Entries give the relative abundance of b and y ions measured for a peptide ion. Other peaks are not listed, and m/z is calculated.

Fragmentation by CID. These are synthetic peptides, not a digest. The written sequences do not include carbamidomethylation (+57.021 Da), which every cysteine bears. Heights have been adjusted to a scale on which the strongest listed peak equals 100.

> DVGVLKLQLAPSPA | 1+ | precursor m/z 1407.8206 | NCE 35
1) 484.277  3 b5+
2) 555.314  1 y6+
3) 612.372  4 b6+
4) 683.372  5 y7+
5) 725.456  15 b7+
6) 796.456  13 y8+
7) 853.514  12 b8+
8) 924.551  9 y9+
9) 966.598  22 b9+
10) 1037.635  100 y10+
11) 1134.688  4 b11+
12) 1193.725  6 y12+
13) 1221.720  19 b12+
14) 1292.794  17 y13+
15) 1318.773  3 b13+

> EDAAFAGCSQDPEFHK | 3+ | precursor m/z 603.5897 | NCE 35
1) 245.077  1 b2+
2) 280.645  1 y4++
3) 284.172  1 y2+
4) 316.114  1 b3+
5) 329.171  2 y5++
6) 386.685  1 y6++
7) 387.151  2 b4+
8) 431.240  2 y3+
9) 450.714  1 y7++
10) 494.230  9 y8++
11) 534.219  2 b5+
12) 560.283  4 y4+
13) 574.245  5 y9++
14) 638.275  100 y11++
15) 657.336  12 y5+
16) 711.809  76 y12++
17) 747.328  22 y13++
18) 772.362  5 y6+
19) 782.846  18 y14++
20) 822.309  2 b8+
21) 831.828  5 b15++
22) 840.360  4 y15++
23) 900.421  2 y7+
24) 987.453  3 y8+
25) 1037.399  2 b10+

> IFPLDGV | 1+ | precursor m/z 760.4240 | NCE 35
1) 358.213  1 b3+
2) 471.297  2 b4+
3) 500.271  100 y5+
4) 586.324  10 b5+
5) 643.345  6 b6+
6) 647.340  2 y6+

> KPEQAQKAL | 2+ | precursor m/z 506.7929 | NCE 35
1) 203.139  13 y2+
2) 226.155  15 b2+
3) 331.234  12 y3+
4) 341.680  2 b6++
5) 355.198  7 b3+
6) 405.727  11 b7++
7) 441.246  100 b8++
8) 442.745  21 y8++
9) 459.293  3 y4+
10) 483.256  8 b4+
11) 530.330  4 y5+
12) 554.293  15 b5+
13) 658.388  7 y6+
14) 682.352  40 b6+
15) 787.431  23 y7+
16) 810.447  32 b7+
17) 881.484  1 b8+
18) 884.484  19 y8+

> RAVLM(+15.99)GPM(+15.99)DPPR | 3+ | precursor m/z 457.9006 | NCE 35
1) 175.119  4 y1+
2) 185.116  10 y3++
3) 228.146  3 b2+
4) 242.629  5 y4++
5) 272.172  8 y2+
6) 294.170  35 b5++
7) 322.681  9 b6++
8) 327.214  19 b3+
9) 364.673  62 y6++
10) 369.224  100 y3+
11) 371.207  16 b7++
12) 393.184  76 y7++
13) 440.298  62 b4+
14) 444.725  42 b8++
15) 466.702  11 y8++
16) 484.251  28 y4+
17) 502.239  46 b9++
18) 523.244  9 y9++
19) 550.765  4 b10++
20) 572.778  3 y10++
21) 587.333  57 b5+
22) 599.291  1 b11++
23) 608.297  4 y11++
24) 631.287  10 y5+
25) 644.355  41 b6+
26) 728.340  9 y6+
27) 741.408  3 b7+
28) 785.361  32 y7+
29) 1003.470  3 b9+

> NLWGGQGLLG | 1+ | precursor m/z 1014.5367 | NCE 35
1) 414.214  5 b3+
2) 471.235  1 b4+
3) 487.287  2 y5+
4) 528.257  4 b5+
5) 544.309  12 y6+
6) 601.330  18 y7+
7) 656.315  18 b6+
8) 713.337  12 b7+
9) 787.410  52 y8+
10) 826.421  56 b8+
11) 900.494  9 y9+
12) 939.505  100 b9+

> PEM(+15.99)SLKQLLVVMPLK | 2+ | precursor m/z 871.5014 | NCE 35
1) 357.250  67 y3+
2) 374.138  17 b3+
3) 461.170  8 b4+
4) 472.250  17 b8++
5) 488.290  42 y4+
6) 574.254  25 b5+
7) 578.326  17 b10++
8) 587.359  25 y5+
9) 641.420  25 y11++
10) 684.936  33 y12++
11) 686.427  42 y6+
12) 693.380  17 b12++
13) 702.349  33 b6+
14) 741.907  50 b13++
15) 758.454  100 y13++
16) 798.449  50 b14++
17) 799.511  33 y7+
18) 822.975  17 y14++
19) 830.408  33 b7+
20) 912.595  17 y8+
21) 943.492  17 b8+
22) 1040.654  67 y9+
23) 1056.576  50 b9+
24) 1155.644  17 b10+
25) 1168.749  50 y10+
26) 1254.713  25 b11+
27) 1368.865  8 y12+
28) 1385.753  58 b12+
29) 1595.890  8 b14+

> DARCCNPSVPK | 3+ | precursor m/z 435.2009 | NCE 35
1) 147.113  2 y1+
2) 187.071  3 b2+
3) 244.166  24 y2+
4) 252.105  2 b4++
5) 264.163  47 y5++
6) 321.184  12 y6++
7) 332.121  6 b5++
8) 343.172  23 b3+
9) 389.142  50 b6++
10) 401.200  2 y7++
11) 430.266  3 y4+
12) 481.215  7 y8++
13) 503.203  4 b4+
14) 527.319  100 y5+
15) 530.719  8 b9++
16) 559.266  20 y9++
17) 579.245  2 b10++
18) 594.784  1 y10++
19) 641.362  6 y6+
20) 663.234  4 b5+
21) 777.277  14 b6+

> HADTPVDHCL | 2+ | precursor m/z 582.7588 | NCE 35
1) 209.103  23 b2+
2) 292.133  18 y2+
3) 324.130  15 b3+
4) 425.178  13 b4+
5) 429.191  20 y3+
6) 437.196  26 b8++
7) 514.229  1 y9++
8) 517.211  100 b9++
9) 522.231  1 b5+
10) 544.218  13 y4+
11) 621.299  9 b6+
12) 736.326  29 b7+
13) 740.340  27 y6+
14) 841.387  20 y7+
15) 873.385  27 b8+
16) 956.414  36 y8+
17) 1027.451  16 y9+

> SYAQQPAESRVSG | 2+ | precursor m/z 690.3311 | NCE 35
1) 251.103  6 b2+
2) 322.140  6 b3+
3) 418.241  3 y4+
4) 450.198  9 b4+
5) 465.736  3 y9++
6) 505.273  18 y5+
7) 529.765  9 y10++
8) 559.765  19 b10++
9) 565.283  22 y11++
10) 578.257  31 b5+
11) 609.299  38 b11++
12) 634.315  12 y6+
13) 646.815  4 y12++
14) 652.815  39 b12++
15) 675.310  6 b6+
16) 705.353  3 y7+
17) 746.347  2 b7+
18) 802.405  100 y8+
19) 875.389  10 b8+
20) 930.464  24 y9+
21) 962.421  3 b9+
22) 1058.522  7 y10+
23) 1118.522  5 b10+
24) 1129.560  4 y11+

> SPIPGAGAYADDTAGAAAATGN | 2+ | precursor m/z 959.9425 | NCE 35
1) 291.130  13 y3+
2) 298.176  15 b3+
3) 362.167  21 y4+
4) 433.204  36 y5+
5) 452.250  2 b5+
6) 504.241  43 y6+
7) 523.287  13 b6+
8) 575.278  6 y7+
9) 632.300  34 y8+
10) 651.346  21 b8+
11) 703.337  13 y9+
12) 804.385  13 y10+
13) 814.409  100 b9+
14) 885.446  51 b10+
15) 919.412  15 y11+
16) 1000.473  17 b11+
17) 1034.438  21 y12+
18) 1105.476  34 y13+
19) 1115.500  17 b12+
20) 1216.548  21 b13+
21) 1268.539  19 y14+
22) 1287.585  53 b14+
23) 1344.607  11 b15+
24) 1396.598  9 y16+
25) 1415.644  77 b16+
26) 1486.681  70 b17+
27) 1557.718  55 b18+
28) 1621.709  64 y19+
29) 1628.755  45 b19+

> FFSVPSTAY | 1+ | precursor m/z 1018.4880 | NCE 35
1) 538.251  100 y5+
2) 637.319  6 y6+
3) 724.351  3 y7+
4) 766.377  3 b7+
5) 837.414  11 b8+